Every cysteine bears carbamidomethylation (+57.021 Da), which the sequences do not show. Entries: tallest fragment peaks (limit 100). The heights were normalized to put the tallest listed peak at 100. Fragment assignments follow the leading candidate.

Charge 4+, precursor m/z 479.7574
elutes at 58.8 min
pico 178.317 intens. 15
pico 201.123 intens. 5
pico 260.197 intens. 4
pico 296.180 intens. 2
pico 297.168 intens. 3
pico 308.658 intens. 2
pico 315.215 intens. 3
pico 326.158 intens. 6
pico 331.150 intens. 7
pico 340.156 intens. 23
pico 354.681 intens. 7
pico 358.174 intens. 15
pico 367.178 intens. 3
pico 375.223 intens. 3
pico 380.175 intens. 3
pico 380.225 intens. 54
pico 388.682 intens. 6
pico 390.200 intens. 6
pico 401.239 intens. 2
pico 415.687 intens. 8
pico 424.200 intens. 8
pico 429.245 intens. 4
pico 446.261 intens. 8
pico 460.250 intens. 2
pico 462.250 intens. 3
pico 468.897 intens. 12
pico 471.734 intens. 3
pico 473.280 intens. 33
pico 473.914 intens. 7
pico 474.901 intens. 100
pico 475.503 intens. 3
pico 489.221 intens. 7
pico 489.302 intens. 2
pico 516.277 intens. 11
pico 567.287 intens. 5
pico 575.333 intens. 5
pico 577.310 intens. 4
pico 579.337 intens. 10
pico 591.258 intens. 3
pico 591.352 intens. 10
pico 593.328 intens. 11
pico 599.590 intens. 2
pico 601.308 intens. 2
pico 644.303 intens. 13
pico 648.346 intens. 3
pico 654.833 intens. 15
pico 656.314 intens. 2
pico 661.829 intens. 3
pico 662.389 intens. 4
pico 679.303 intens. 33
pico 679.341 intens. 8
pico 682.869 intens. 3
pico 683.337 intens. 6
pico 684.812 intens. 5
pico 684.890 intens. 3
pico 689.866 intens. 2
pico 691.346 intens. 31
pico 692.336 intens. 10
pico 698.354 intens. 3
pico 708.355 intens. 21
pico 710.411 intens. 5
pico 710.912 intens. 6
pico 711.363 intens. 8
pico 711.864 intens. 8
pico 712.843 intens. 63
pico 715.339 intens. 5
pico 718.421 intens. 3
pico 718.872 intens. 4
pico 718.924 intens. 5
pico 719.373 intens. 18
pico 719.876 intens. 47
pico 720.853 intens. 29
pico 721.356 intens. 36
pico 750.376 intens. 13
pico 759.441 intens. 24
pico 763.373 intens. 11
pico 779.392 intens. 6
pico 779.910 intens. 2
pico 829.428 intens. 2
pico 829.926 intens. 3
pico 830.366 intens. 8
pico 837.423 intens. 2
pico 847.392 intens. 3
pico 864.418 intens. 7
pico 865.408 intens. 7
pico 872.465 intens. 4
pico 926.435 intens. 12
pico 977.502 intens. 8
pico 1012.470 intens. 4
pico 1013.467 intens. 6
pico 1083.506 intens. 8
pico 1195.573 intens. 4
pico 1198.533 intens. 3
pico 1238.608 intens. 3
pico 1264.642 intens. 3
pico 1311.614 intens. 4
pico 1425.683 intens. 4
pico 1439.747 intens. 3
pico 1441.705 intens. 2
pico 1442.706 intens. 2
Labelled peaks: 260.20 y2 +LK; 375.22 y3 +D; 446.26 y4 +A; 579.34 y10 2+; 684.89 z12 2+; 829.43 z14 2+ +EC; 380.18 b6 2+; 779.91 c13 2+; 475.50 parent-NH3 4+; 829.93 z14 2+ 13C
Peptide: KNECQVTLFPRPADLK - 80% / KNECQVTLFPRPADIK - 10%
Mass alone cannot separate the I and L versions.

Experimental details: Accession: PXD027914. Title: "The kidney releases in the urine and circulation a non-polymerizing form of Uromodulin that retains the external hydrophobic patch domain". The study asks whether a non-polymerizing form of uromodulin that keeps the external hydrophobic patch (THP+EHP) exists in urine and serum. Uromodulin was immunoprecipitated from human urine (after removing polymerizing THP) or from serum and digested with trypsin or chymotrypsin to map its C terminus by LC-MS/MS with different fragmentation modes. Experimental condition: organism: Homo sapiens; method: Orbitrap Fusion Lumos, trypsin digest, EThcD. The digestion used trypsin. The technique used to fragment the peptides was EThcD.